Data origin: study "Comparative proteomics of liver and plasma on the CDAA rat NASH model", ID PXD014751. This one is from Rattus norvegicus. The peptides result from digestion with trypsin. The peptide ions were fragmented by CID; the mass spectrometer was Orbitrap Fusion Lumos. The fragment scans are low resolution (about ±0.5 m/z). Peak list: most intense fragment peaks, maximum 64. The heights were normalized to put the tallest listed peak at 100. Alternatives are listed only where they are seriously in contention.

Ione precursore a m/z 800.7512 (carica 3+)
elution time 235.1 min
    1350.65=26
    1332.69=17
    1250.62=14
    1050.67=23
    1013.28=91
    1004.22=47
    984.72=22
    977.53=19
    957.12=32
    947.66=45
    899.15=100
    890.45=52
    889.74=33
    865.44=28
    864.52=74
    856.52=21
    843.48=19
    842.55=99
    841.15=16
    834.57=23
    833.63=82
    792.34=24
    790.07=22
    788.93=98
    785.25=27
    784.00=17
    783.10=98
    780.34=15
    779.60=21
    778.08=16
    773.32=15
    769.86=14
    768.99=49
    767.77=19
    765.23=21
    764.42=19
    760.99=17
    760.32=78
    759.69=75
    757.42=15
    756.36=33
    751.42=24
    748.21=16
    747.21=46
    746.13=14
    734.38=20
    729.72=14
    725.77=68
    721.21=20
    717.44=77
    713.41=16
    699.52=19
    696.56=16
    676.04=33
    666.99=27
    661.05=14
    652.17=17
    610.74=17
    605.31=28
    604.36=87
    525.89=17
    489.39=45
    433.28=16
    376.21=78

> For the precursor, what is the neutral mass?
The calculation (m/z − 1.00728) × 3 returns 2399.232 Da.

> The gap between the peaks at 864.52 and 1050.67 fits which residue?
A gap of 186.15 fits tryptophan (W), residue mass 186.08.

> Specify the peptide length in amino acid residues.
Residues: 17.

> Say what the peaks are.
y1 = 376.21, y2 = 489.39, y3 = 604.36, y4 = 717.44, y5 = 864.52, y6 = 1050.67, y6++ = 525.89, b11 = 1350.65, b11++ = 676.04, b12++ = 768.99, b13++ = 842.55, b14++ = 899.15, b16++ = 1013.28, y4-H2O = 699.52, b11-H2O++ = 666.99, b13-H2O++ = 833.63, b16-H2O++ = 1004.22, y3 isotope = 605.31, y5 isotope = 865.44

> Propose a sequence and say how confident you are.
(+229.16)-QFELSGEDGGTWFLDLK(+229.16)
Posterior probability: 99%

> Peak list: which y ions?
y1, y2, y3, y4, y5 and y6.